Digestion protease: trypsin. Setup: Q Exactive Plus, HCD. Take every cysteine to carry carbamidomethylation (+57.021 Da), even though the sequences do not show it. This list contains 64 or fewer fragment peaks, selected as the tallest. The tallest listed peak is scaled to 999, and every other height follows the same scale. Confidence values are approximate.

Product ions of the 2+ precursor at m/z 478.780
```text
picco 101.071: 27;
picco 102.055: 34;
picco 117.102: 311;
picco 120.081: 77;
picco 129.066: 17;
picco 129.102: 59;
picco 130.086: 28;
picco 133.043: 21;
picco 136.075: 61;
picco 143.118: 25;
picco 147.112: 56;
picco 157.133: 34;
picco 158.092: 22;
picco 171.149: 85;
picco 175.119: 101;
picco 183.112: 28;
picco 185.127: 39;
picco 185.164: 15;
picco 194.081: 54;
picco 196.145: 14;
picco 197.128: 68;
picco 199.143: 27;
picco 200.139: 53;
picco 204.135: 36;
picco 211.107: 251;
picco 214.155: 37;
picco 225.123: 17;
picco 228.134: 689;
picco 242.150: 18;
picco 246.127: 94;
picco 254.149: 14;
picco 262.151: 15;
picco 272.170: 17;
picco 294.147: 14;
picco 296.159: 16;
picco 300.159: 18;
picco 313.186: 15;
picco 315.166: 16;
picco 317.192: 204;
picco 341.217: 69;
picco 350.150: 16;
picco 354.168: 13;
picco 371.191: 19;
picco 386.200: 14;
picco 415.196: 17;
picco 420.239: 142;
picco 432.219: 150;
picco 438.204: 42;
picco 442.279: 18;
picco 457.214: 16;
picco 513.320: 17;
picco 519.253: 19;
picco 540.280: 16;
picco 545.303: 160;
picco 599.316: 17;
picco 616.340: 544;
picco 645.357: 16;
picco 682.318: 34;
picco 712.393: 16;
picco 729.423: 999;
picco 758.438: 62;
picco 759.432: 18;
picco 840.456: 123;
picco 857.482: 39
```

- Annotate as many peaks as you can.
  175.119 y(1); 317.192 y(3); 432.219 y(4); 545.303 y(5); 616.340 y(6); 729.423 y(7); 857.482 y(8); 228.134 b(2); 341.217 b(3); 158.092 y(1)-NH3; 415.196 y(4)-NH3; 599.316 y(6)-NH3; 300.159 y(6)-NH3^2; 712.393 y(7)-NH3; 840.456 y(8)-NH3; 420.239 y(8)-H2O^2; 211.107 b(2)-NH3; 200.139 a(2); 157.133 internal IA-CO; 185.127 internal IA; 214.155 internal QI-CO; 242.150 internal QI; 313.186 internal QIA; 371.191 internal ALDA; 101.071 Q immonium

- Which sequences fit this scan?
  VQIALDAAR
Estimated confidence: almost certain, 99%